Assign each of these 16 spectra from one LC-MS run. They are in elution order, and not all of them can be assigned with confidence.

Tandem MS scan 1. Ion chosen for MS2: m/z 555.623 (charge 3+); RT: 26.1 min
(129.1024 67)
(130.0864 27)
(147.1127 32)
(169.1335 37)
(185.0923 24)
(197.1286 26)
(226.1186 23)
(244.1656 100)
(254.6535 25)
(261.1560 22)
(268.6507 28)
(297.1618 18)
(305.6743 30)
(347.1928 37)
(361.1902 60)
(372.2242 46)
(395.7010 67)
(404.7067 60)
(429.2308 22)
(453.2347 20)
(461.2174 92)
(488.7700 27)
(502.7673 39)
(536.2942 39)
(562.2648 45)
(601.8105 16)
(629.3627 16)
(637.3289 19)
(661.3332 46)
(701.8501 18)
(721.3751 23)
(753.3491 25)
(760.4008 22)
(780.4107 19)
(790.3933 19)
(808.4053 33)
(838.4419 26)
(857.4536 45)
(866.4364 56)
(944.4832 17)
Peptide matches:
  RELHGQSPVVTPCNK: 99%
Calculated mass: 1663.8464 Da
Peaks accounted for:
| m/z | ion |
|---|---|
| 129.1024 | y1-H2O |
| 130.0864 | y1-NH3 |
| 147.1127 | y1 |
| 169.1335 | internal PV-CO |
| 185.0923 | internal SP |
| 197.1286 | internal PV |
| 261.1560 | y2 |
| 268.6507 | b4(2+) |
| 297.1618 | b5(2+) |
| 361.1902 | b6(2+) |
| 395.7010 | b7-H2O(2+) |
| 404.7067 | b7(2+) |
| 429.2308 | y8(2+) |
| 453.2347 | b8(2+) |
| 461.2174 | y4 |
| 502.7673 | b9(2+) |
| 536.2942 | b4 |
| 562.2648 | y5 |
| 661.3332 | y6 |
| 721.3751 | b6 |
| 760.4008 | y7 |
| 780.4107 | a7 |
| 790.3933 | b7-H2O |
| 808.4053 | b7 |
| 857.4536 | y8 |
| 944.4832 | y9 |

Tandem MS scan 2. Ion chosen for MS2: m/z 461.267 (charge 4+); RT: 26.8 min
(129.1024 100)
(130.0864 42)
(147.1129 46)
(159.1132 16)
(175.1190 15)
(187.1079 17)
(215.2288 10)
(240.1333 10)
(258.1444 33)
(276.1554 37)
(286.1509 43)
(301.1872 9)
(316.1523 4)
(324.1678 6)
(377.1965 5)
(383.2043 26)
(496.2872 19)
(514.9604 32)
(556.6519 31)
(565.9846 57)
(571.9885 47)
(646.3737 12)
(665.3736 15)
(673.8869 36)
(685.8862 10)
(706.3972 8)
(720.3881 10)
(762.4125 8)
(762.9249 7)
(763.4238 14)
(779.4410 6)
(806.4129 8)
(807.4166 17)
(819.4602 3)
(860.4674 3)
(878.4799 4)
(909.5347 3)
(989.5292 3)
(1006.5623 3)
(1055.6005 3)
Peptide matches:
  REPLPSRPLNARPGPGK: 90%
Calculated mass: 1841.0384 Da
Peaks accounted for:
| m/z | ion |
|---|---|
| 129.1024 | y1-H2O |
| 130.0864 | y1-NH3 |
| 147.1129 | y1 |
| 187.1079 | y2-NH3 |
| 240.1333 | b4-NH3(2+) |
| 286.1509 | b2 |
| 301.1872 | y3 |
| 383.2043 | b3 |
| 496.2872 | b4 |
| 565.9846 | b16(3+) |
| 665.3736 | y7-NH3 |
| 673.8869 | y13(2+) |
| 685.8862 | b12-NH3(2+) |
| 762.9249 | b14-NH3(2+) |
| 909.5347 | y9 |

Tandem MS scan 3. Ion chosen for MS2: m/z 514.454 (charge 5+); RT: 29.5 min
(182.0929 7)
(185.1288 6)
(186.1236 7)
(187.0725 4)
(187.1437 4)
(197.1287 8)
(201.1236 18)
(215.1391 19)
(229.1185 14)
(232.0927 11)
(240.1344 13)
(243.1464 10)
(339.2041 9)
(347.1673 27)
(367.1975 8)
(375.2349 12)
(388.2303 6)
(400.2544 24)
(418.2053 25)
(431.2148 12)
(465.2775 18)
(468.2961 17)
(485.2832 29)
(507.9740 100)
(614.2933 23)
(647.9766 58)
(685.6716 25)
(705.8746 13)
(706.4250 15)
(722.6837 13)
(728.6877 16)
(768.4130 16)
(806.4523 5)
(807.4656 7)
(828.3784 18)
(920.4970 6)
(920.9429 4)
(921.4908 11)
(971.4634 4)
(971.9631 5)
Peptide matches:
  EGVVEITGKHEERQDEHGYISR: 90%
Calculated mass: 2567.2364 Da
Peaks accounted for:
| m/z | ion |
|---|---|
| 187.0725 | b2 |
| 367.1975 | b4-H2O |
| 375.2349 | y3 |
| 400.2544 | internal ITGK |
| 431.2148 | y7(2+) |
| 614.2933 | y15(3+) |
| 647.9766 | y16(3+) |
| 685.6716 | y17(3+) |
| 728.6877 | y18(3+) |
| 828.3784 | y13(2+) |
| 920.9429 | y15(2+) |
| 971.4634 | y16(2+) |
| 971.9631 | y16(2+)+i |

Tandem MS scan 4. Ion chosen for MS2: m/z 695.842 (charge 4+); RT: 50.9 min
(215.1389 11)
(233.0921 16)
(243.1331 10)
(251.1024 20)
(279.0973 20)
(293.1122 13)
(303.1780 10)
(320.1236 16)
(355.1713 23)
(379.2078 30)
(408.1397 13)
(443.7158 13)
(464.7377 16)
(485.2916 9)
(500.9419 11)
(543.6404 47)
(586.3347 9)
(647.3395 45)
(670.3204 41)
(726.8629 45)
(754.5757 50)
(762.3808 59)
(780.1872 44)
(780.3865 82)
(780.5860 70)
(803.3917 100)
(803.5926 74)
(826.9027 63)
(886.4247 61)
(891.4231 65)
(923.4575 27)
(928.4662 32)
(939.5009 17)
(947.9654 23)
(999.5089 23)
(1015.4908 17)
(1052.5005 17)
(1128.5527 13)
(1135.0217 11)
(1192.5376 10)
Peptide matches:
  LTREQEELEEALEVERQEHEQR: 90%
Calculated mass: 2779.3373 Da
Peaks accounted for:
| m/z | ion |
|---|---|
| 215.1389 | b2 |
| 303.1780 | y2 |
| 443.7158 | b7(2+) |
| 670.3204 | y10(2+) |
| 726.8629 | y11(2+) |
| 762.3808 | y12(2+) |
| 826.9027 | y13(2+) |
| 886.4247 | b7 |
| 891.4231 | y14(2+) |
| 947.9654 | y15(2+) |
| 999.5089 | b8 |
| 1128.5527 | b9 |

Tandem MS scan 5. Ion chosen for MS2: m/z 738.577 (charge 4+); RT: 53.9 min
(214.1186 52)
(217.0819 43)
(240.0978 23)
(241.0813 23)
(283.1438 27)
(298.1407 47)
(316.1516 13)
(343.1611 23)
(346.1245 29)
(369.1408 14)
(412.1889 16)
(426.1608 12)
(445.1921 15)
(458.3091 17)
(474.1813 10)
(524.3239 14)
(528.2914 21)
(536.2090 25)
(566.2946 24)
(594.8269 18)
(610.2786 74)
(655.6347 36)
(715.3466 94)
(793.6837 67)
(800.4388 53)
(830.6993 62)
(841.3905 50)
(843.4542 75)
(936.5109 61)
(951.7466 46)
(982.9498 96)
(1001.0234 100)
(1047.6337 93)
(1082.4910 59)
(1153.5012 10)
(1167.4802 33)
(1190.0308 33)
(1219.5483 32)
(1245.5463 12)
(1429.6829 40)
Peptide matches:
  VSEEQGQDNPADHDPIHDQSWYLDR: 90%
Calculated mass: 2950.2754 Da
Peaks accounted for:
| m/z | ion |
|---|---|
| 217.0819 | internal SE |
| 298.1407 | b3-H2O |
| 316.1516 | b3 |
| 346.1245 | internal SEE |
| 445.1921 | b4 |
| 474.1813 | internal SEEQ |
| 536.2090 | internal PADHD |
| 566.2946 | y4 |
| 610.2786 | y9(2+) |
| 655.6347 | y16(3+) |
| 715.3466 | y11(2+) |
| 793.6837 | y20(3+) |
| 841.3905 | y13(2+) |
| 982.9498 | y16(2+) |
| 1082.4910 | y8 |
| 1190.0308 | y20(2+) |
| 1219.5483 | y9 |
| 1245.5463 | y21-NH3(2+) |
| 1429.6829 | y11 |

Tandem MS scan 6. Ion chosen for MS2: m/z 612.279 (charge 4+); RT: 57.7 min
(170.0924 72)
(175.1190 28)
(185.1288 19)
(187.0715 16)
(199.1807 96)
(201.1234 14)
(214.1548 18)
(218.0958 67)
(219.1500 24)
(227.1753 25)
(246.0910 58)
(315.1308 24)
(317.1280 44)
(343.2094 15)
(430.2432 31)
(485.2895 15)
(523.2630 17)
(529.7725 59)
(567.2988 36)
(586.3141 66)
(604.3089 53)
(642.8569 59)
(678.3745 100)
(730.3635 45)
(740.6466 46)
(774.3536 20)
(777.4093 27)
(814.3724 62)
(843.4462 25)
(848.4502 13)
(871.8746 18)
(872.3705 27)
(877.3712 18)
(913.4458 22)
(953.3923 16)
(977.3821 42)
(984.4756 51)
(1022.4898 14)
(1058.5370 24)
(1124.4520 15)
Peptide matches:
  LLGEQYYKDAMEQCHNYNAR: 90%
Calculated mass: 2445.0842 Da
Peaks accounted for:
| m/z | ion |
|---|---|
| 175.1190 | y1 |
| 199.1807 | a2 |
| 227.1753 | b2 |
| 523.2630 | y4 |
| 740.6466 | y18(3+) |
| 871.8746 | y14(2+) |
| 872.3705 | y14(2+)+i |
| 877.3712 | y7 |
| 953.3923 | y15(2+) |

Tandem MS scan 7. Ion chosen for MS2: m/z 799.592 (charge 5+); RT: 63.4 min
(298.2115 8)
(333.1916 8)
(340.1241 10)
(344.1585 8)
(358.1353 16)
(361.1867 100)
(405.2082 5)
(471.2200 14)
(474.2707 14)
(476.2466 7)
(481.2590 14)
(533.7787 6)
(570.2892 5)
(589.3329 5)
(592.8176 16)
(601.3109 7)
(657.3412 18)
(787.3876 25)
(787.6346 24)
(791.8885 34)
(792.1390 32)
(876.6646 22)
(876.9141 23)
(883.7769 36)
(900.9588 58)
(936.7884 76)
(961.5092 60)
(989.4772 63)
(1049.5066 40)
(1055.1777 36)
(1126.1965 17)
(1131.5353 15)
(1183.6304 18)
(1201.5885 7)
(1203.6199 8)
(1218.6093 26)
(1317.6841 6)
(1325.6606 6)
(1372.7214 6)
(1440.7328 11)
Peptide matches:
  NFVIQGGDPTGTGTGGESFWGKPFKDEFRPNLSHTGR: 90%
Calculated mass: 3992.9194 Da
Peaks accounted for:
| m/z | ion |
|---|---|
| 333.1916 | y3 |
| 344.1585 | b3-NH3 |
| 358.1353 | internal QGGD |
| 361.1867 | b3 |
| 474.2707 | b4 |
| 592.8176 | y10(2+) |
| 657.3412 | y11(2+) |
| 883.7769 | y23(3+) |
| 900.9588 | y15(2+) |
| 1055.1777 | y29(3+) |
| 1131.5353 | y32(3+) |
| 1203.6199 | y20(2+) |

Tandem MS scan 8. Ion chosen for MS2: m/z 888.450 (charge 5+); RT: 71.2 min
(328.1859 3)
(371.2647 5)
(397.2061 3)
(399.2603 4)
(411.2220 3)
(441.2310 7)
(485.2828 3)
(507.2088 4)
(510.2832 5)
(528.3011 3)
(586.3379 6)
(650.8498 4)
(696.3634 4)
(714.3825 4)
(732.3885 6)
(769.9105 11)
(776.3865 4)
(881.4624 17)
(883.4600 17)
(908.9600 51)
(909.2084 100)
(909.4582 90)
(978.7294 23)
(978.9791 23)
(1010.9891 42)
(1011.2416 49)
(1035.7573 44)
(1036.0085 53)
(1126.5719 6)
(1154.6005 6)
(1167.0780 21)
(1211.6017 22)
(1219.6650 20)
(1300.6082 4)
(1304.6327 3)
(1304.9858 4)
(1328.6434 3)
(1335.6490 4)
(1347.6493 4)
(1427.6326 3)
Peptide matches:
  LSVVEYDPGTHDLKTLSLHYFEEPELRDGFVQNVHTPR: 60%
Peaks accounted for:
| m/z | ion |
|---|---|
| 371.2647 | a4 |
| 399.2603 | b4 |
| 510.2832 | y4 |
| 528.3011 | b5 |
| 769.9105 | y13(2+) |
| 1126.5719 | y28(3+) |
| 1154.6005 | y10 |
| 1167.0780 | y19(2+) |
| 1211.6017 | y31(3+) |
| 1328.6434 | b23-H2O(2+) |
| 1335.6490 | y22(2+) |

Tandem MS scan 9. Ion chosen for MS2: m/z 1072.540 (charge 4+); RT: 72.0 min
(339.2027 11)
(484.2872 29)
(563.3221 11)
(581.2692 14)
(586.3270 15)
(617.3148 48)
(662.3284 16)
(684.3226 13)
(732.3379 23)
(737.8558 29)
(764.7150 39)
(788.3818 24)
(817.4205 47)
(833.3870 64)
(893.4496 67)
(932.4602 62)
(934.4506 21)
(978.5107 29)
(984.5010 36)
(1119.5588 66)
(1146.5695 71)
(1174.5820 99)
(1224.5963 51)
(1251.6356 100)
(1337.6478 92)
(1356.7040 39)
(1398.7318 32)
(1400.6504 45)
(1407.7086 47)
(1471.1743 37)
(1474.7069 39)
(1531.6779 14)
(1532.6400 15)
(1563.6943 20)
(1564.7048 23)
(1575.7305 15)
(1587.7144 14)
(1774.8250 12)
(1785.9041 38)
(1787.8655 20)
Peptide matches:
  LRVDFADTEHRYQQQYLQPLPLTHYELVTDTFGHR: 90%
Calculated mass: 4286.1297 Da
Peaks accounted for:
| m/z | ion |
|---|---|
| 339.2027 | internal LQP |
| 484.2872 | b4 |
| 617.3148 | y5 |
| 662.3284 | b11-NH3(2+) |
| 684.3226 | b16(3+) |
| 732.3379 | y6 |
| 737.8558 | y12(2+) |
| 764.7150 | b18(3+) |
| 788.3818 | y13(2+) |
| 817.4205 | b7 |
| 833.3870 | y7 |
| 893.4496 | y15(2+) |
| 932.4602 | y8 |
| 1146.5695 | b18(2+) |
| 1174.5820 | y10 |
| 1251.6356 | b20(2+) |
| 1337.6478 | y11 |
| 1356.7040 | b22(2+) |
| 1474.7069 | y12 |
| 1785.9041 | y15 |

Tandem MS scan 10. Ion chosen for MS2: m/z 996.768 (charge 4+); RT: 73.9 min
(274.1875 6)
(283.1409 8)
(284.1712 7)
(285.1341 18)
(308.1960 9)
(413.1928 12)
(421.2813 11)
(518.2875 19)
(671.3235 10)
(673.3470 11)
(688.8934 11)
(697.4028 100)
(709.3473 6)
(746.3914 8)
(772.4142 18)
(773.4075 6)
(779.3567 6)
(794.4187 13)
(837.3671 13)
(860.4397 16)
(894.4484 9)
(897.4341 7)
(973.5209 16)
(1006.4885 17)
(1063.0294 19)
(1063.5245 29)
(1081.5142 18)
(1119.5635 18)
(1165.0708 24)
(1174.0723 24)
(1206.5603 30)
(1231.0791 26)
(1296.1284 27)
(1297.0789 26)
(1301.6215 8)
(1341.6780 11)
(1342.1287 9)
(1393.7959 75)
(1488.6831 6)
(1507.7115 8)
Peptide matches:
  FHQFLVSETESGNISRQEAVSMIPPLLLNVEPHHK: 90%
Calculated mass: 3983.0364 Da
Peaks accounted for:
| m/z | ion |
|---|---|
| 284.1712 | y2 |
| 285.1341 | b2 |
| 308.1960 | internal IPP |
| 413.1928 | b3 |
| 421.2813 | internal IPPL |
| 518.2875 | y4 |
| 673.3470 | b5 |
| 688.8934 | y12-NH3(2+) |
| 697.4028 | y12(2+) |
| 746.3914 | y6 |
| 772.4142 | b6 |
| 860.4397 | y7 |
| 973.5209 | y8 |
| 1165.0708 | b21-H2O(2+) |
| 1174.0723 | b21(2+) |
| 1231.0791 | b22-NH3(2+) |
| 1296.1284 | b23(2+) |
| 1393.7959 | y12 |

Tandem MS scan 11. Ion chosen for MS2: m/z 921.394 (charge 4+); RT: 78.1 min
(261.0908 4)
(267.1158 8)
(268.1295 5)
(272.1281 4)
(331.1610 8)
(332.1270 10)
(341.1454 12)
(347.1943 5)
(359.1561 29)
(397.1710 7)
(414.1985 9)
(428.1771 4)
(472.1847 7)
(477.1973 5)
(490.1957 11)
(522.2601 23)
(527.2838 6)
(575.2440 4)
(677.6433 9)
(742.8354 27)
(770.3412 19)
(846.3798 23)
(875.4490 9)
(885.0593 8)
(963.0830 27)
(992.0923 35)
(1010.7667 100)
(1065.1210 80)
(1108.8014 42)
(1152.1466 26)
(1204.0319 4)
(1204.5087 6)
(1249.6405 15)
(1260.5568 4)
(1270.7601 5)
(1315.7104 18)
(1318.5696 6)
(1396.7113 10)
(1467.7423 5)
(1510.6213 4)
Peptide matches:
  SAAEMYGSSFDLDYDFQRDYYDRMYSYPAR: 90%
Calculated mass: 3681.5453 Da
Peaks accounted for:
| m/z | ion |
|---|---|
| 261.0908 | internal EM |
| 331.1610 | a4 |
| 332.1270 | internal AEM |
| 341.1454 | b4-H2O |
| 359.1561 | b4 |
| 472.1847 | b5-H2O |
| 490.1957 | b5 |
| 522.2601 | y8(2+) |
| 677.6433 | y15(3+) |
| 742.8354 | y11(2+) |
| 770.3412 | y17(3+) |
| 846.3798 | y19(3+) |
| 1010.7667 | y24(3+) |
| 1065.1210 | y25(3+) |
| 1108.8014 | y26(3+) |
| 1260.5568 | y19-NH3(2+) |
Looks chimeric with: STGEAFVQFASQEIAEK (2+), giving y3 347.1943, y8 875.4490, y11 1249.6405, y12 1396.7113, y13 1467.7423

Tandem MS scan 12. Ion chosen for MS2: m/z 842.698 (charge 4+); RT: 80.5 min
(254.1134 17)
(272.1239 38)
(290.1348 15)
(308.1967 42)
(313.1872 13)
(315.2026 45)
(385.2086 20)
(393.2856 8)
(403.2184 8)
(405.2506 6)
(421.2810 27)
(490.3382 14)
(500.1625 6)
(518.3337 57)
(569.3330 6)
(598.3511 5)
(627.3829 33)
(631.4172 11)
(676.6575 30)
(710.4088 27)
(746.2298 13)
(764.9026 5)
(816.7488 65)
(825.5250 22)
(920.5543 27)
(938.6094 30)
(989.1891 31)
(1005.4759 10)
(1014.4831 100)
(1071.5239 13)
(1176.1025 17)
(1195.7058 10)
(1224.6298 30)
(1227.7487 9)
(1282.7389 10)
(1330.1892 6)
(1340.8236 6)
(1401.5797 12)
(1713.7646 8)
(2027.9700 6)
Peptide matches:
  TSTLPPLPLPPLLPGDDDMDSPKETLPSKPAK: 90%
Calculated mass: 3366.7633 Da
Peaks accounted for:
| m/z | ion |
|---|---|
| 272.1239 | b3-H2O |
| 290.1348 | b3 |
| 308.1967 | internal LPP |
| 313.1872 | internal SPK |
| 315.2026 | y3 |
| 385.2086 | b4-H2O |
| 403.2184 | b4 |
| 405.2506 | internal PPLP |
| 421.2810 | internal LPPL |
| 500.1625 | internal PGDDD |
| 518.3337 | internal PPLPL |
| 569.3330 | internal PKETL |
| 598.3511 | y11(2+) |
| 627.3829 | y6 |
| 631.4172 | internal PLPPLL |
| 676.6575 | y19(3+) |
| 710.4088 | b7 |
| 764.9026 | y14(2+) |
| 816.7488 | y23(3+) |
| 920.5543 | b9 |
| 989.1891 | y28(3+) |
| 1005.4759 | y19-H2O(2+) |
| 1014.4831 | y19(2+) |
| 1176.1025 | y22(2+) |
| 1195.7058 | y11 |
| 1224.6298 | y23(2+) |
| 1282.7389 | y12 |
| 1340.8236 | b13 |
| 2027.9700 | y19 |

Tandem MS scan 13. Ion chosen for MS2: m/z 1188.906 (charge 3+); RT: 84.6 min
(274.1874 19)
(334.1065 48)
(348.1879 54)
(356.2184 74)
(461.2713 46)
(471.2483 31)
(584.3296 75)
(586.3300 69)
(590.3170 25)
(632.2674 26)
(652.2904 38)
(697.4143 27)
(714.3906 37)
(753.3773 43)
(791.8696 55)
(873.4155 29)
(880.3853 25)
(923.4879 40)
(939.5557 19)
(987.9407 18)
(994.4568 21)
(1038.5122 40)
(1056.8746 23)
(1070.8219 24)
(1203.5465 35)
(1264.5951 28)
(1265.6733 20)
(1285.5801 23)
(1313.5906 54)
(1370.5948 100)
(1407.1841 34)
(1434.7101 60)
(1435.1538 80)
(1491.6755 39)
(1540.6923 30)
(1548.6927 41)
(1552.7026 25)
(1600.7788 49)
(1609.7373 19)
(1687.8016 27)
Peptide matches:
  LLEIDLKNGYGFVEFEDSRDADDAVYELNSK: 90%
Calculated mass: 3563.6944 Da
Peaks accounted for:
| m/z | ion |
|---|---|
| 348.1879 | y3 |
| 356.2184 | b3 |
| 461.2713 | y4 |
| 471.2483 | internal LEID |
| 584.3296 | b5 |
| 590.3170 | y5 |
| 697.4143 | b6 |
| 753.3773 | y6 |
| 791.8696 | y14(2+) |
| 923.4879 | y8 |
| 939.5557 | b8 |
| 1038.5122 | y9 |
| 1203.5465 | y21(2+) |
| 1313.5906 | y23(2+) |
| 1370.5948 | y24(2+) |
| 1548.6927 | y27(2+) |
| 1552.7026 | b27(2+) |
| 1600.7788 | b28-NH3(2+) |

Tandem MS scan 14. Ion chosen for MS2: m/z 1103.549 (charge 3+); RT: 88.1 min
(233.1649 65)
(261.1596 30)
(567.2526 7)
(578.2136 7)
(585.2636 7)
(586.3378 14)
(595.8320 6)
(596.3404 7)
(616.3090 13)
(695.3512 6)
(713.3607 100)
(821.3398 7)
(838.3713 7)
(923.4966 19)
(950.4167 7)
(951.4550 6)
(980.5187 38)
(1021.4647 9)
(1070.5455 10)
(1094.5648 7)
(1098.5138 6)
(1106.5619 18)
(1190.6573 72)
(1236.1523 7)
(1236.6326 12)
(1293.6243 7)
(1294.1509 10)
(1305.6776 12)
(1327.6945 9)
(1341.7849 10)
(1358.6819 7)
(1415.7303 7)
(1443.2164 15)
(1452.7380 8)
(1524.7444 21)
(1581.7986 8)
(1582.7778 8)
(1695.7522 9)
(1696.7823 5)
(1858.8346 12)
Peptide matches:
  FIYGNQDLFATSQNKEFDPLGPLPPGWEK: 99%
Calculated mass: 3307.6190 Da
Peaks accounted for:
| m/z | ion |
|---|---|
| 233.1649 | a2 |
| 261.1596 | b2 |
| 567.2526 | internal PPGWE |
| 595.8320 | y11(2+) |
| 616.3090 | y5 |
| 695.3512 | y6-H2O |
| 713.3607 | y6 |
| 821.3398 | b7-NH3 |
| 838.3713 | b7 |
| 923.4966 | y8 |
| 951.4550 | b8 |
| 980.5187 | y9 |
| 1070.5455 | y19(2+) |
| 1098.5138 | b9 |
| 1190.6573 | y11 |
| 1305.6776 | y12 |
| 1443.2164 | y26(2+) |
| 1452.7380 | y13 |
| 1524.7444 | y27(2+) |
| 1581.7986 | y14 |

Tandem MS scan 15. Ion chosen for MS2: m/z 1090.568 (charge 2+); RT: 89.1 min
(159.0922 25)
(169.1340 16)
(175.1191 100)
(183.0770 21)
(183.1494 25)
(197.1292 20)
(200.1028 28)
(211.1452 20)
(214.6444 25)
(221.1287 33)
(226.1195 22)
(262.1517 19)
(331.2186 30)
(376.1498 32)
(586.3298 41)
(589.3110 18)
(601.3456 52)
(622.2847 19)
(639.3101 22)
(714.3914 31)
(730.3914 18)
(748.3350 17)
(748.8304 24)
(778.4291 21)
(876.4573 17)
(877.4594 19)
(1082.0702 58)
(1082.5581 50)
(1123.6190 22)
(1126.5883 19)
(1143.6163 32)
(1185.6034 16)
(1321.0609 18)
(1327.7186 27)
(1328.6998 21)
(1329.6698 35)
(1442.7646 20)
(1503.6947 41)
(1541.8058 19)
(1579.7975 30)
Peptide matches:
  (-17.03)-QLREEVLGELSNVEQAAGVR: 90%
Calculated mass: 2179.1233 Da
Peaks accounted for:
| m/z | ion |
|---|---|
| 175.1191 | y1 |
| 197.1292 | a2 |
| 200.1028 | internal AAG |
| 601.3456 | y6 |
| 622.2847 | b5-NH3 |
| 639.3101 | b5 |
| 730.3914 | y7 |
| 1082.0702 | p-NH3(2+) |
| 1126.5883 | y11-NH3 |
| 1143.6163 | y11 |
| 1329.6698 | y13 |
| 1442.7646 | y14 |
| 1541.8058 | y15 |
| 1579.7975 | b14 |

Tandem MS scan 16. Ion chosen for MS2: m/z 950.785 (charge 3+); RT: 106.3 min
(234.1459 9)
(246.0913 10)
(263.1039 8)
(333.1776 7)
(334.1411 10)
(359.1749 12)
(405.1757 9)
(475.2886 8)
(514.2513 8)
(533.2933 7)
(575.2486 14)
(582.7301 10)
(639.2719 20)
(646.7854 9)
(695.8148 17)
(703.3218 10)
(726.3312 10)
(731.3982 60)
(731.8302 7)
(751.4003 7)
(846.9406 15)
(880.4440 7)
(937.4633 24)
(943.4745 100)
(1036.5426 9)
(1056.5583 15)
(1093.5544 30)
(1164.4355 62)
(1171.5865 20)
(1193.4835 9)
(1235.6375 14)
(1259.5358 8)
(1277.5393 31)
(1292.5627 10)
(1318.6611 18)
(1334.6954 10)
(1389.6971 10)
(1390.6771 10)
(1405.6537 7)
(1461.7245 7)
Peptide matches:
  (+42.01)-GDMKTPDFDDLLAAFDIPDPTSLDAK: 90%
Calculated mass: 2849.3317 Da
Peaks accounted for:
| m/z | ion |
|---|---|
| 263.1039 | internal DF |
| 333.1776 | y3 |
| 334.1411 | internal AFD |
| 405.1757 | internal AAFD |
| 514.2513 | internal PTSLD |
| 533.2933 | y5 |
| 575.2486 | b5 |
| 582.7301 | b10(2+) |
| 639.2719 | b11(2+) |
| 695.8148 | b12(2+) |
| 731.3982 | y7 |
| 943.4745 | y9 |
| 1056.5583 | y10 |
| 1171.5865 | y11 |
| 1259.5358 | b11-H2O |
| 1277.5393 | b11 |
| 1318.6611 | y12 |
| 1389.6971 | y13 |

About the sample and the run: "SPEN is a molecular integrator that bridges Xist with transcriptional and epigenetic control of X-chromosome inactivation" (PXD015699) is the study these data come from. Origin (species): Mus musculus. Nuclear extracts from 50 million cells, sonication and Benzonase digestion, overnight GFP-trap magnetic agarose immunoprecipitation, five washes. Sample details: material: nuclear extract; extract: GFP-trap immunoprecipitate. Digestion: trypsin. Fragmentation: HCD; instrument: Q Exactive HF-X.